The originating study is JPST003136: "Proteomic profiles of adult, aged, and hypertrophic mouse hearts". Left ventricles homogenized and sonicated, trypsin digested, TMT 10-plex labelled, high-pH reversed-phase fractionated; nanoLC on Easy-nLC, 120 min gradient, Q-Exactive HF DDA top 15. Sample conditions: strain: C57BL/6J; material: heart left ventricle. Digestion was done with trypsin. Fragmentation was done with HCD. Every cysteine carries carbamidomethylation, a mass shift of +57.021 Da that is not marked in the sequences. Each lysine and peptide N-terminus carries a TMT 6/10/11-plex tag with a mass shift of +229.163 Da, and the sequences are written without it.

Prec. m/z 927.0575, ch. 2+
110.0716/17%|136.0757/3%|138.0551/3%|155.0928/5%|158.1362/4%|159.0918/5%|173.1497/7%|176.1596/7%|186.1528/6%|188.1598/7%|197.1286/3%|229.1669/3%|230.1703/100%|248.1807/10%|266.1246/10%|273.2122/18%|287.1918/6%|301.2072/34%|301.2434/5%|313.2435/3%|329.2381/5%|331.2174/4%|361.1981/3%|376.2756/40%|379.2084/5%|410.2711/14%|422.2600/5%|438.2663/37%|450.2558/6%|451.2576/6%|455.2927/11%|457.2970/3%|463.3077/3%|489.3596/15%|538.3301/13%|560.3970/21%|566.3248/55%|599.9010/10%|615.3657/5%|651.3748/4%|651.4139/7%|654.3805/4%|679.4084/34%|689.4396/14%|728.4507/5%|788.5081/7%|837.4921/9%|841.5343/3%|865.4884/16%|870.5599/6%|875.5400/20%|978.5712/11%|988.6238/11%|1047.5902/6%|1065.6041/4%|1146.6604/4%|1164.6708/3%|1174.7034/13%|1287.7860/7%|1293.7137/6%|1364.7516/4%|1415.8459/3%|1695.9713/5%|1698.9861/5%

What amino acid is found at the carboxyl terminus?
Lysine [K].

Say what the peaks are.
230.1703 intact tag, 566.3248 b3, 376.2756 y1, 438.2663 b2, 679.4084 b4, 301.2072 b1, 560.3970 y3, 875.5400 y6, 273.2122 a1, 110.0716 imm. H, 865.4884 b5, 489.3596 y2, 410.2711 a2, 689.4396 y4, 538.3301 a3, 1174.7034 y8, 978.5712 b6, 988.6238 y7, 266.1246 HQ internal, 837.4921 a5, 788.5081 y5, 651.4139 a4, 1287.7860 y9, 1293.7137 b9, 1047.5902 b7-H2O, 379.2084 HQL internal, 159.0918 imm. W, 1065.6041 b7, 1364.7516 b10, 1146.6604 b8-H2O, 1164.6708 b8, 1415.8459 y10

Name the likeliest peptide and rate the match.
AHQLWLSVEALK
Conf.: 99%

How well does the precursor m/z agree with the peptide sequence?
The calculated m/z is 927.0561, so the error is +1.5 ppm.

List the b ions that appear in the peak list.
b1, b2, b3, b4, b5, b6, b7, b8, b9 and b10.

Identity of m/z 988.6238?
The peak at m/z 988.6238 belongs to y7, i.e. the last 7 residues (LSVEALK), charge 1+.